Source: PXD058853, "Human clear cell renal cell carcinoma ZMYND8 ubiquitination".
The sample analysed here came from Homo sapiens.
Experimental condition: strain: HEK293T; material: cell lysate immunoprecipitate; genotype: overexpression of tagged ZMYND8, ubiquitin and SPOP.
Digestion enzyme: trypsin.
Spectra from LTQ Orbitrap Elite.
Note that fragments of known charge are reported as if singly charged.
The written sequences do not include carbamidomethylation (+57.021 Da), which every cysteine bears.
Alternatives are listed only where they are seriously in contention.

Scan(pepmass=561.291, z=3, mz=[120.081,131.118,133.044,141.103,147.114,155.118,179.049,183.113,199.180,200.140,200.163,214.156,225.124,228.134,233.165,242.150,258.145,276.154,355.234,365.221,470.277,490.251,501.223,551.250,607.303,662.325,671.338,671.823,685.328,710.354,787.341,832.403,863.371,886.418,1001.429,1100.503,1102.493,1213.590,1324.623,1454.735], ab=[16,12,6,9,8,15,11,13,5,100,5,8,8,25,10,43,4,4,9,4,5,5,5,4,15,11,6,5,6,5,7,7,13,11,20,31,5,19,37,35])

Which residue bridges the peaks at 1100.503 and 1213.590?
Delta = 113.087; match: leucine or isoleucine (L/I) (residue mass 113.084).

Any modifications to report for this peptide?
No, there is none to report.

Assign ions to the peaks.
133.04 -> C(cam) immonium, 147.11 -> y1, 200.14 -> a2, 214.16 -> LQ-CO internal, 228.13 -> b2, 242.15 -> LQ internal, 258.15 -> y2-H2O, 276.15 -> y2, 355.23 -> ILQ internal, 490.25 -> y4, 501.22 -> y8^2, 607.30 -> y10^2, 662.33 -> y11-H2O^2, 671.34 -> y11^2, 787.34 -> y6, 886.42 -> y7, 1001.43 -> y8, 1100.50 -> y9, 1213.59 -> y10, 1324.62 -> y11-NH3, 1454.74 -> y12

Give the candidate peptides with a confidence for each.
NILQIVDVCHDVEK
Posterior probability: 99%

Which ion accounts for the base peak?
The annotation at m/z 200.140 is a2, which stands for the first 2 residues (NI), charge 1+, minus CO.

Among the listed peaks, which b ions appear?
b2.